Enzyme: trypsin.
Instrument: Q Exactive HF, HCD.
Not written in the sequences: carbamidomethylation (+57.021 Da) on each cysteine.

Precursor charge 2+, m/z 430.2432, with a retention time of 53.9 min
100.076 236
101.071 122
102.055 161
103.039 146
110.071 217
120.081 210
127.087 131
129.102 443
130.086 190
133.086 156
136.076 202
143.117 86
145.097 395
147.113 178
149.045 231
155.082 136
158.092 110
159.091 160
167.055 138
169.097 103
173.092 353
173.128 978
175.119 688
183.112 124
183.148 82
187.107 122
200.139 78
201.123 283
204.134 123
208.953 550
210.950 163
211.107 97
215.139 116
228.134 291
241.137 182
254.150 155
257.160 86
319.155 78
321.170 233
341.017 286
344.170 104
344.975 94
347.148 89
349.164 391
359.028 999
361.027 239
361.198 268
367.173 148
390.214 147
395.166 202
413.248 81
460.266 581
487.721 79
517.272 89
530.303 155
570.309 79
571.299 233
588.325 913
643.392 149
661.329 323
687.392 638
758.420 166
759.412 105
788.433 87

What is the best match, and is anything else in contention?
ATVQVWR
Reliability: secure

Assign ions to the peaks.
Q immonium = 101.071, a2+ = 145.097, b2-H2O+ = 155.082, y1-NH3+ = 158.092, W immonium = 159.091, b2+ = 173.092, y1+ = 175.119, b3-H2O+ = 254.150, y2-NH3+ = 344.170, y2+ = 361.198, y3+ = 460.266, y4-NH3+ = 571.299, y4+ = 588.325, y5+ = 687.392